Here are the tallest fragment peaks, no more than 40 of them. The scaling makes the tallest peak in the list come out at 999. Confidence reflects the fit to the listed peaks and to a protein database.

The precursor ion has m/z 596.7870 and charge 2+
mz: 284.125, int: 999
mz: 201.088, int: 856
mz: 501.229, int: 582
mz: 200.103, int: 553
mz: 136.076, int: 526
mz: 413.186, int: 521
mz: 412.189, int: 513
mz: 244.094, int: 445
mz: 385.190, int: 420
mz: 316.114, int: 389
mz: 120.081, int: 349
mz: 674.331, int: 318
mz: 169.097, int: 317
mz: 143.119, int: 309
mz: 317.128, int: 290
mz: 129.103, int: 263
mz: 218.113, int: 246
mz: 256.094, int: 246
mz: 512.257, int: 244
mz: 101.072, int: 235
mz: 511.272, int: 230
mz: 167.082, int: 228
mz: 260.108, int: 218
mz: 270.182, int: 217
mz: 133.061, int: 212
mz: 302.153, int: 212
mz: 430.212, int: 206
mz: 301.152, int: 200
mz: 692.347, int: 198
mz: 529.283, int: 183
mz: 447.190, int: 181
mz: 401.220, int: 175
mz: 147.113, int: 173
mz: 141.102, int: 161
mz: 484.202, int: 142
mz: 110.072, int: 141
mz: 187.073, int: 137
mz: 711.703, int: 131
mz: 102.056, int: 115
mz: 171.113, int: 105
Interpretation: QMGIVYPADQA, very strong
Modified residues: none; Molecular formula: C52H81N13O17S; Matched intensity: 75%; Backbone bonds with an ion: 6 of 10; Source protein: scyllo-inositol 2-dehydrogenase (NADP(+)) IolU (iolU, O05265); Position in protein: 318-328; Neutral mass: 1191.559 Da; Order not shown by the fragments: Q1-M2, P7-D9, Q10-A11
Peak annotations:
m/z 218.113: y2
m/z 501.229: y5
m/z 260.108: b2
m/z 317.128: b3
m/z 430.212: b4
m/z 529.283: b5
m/z 692.347: b6
m/z 200.103: y2-H2O
m/z 201.088: y2-NH3
m/z 316.114: y3-NH3
m/z 484.202: y5-NH3
m/z 413.186: b4-NH3
m/z 511.272: b5-H2O
m/z 512.257: b5-NH3
m/z 674.331: b6-H2O
m/z 101.072: a1
m/z 141.102: int(PA-CO)
m/z 143.119: int(GI-CO)
m/z 169.097: int(PA)
m/z 171.113: int(GI)
m/z 187.073: int(AD)
m/z 244.094: int(DQ)
m/z 270.182: int(GIV)
m/z 284.125: int(PAD)
m/z 302.153: int(MGI)
m/z 401.220: int(MGIV)
m/z 447.190: int(YPAD)
m/z 136.076: immonium Y

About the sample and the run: The sample analysed here came from Bacillus subtilis subsp. subtilis str. 168. Experimental condition: strain: 168. Digestion of the proteins employed trypsin. Instrument used: Q Exactive.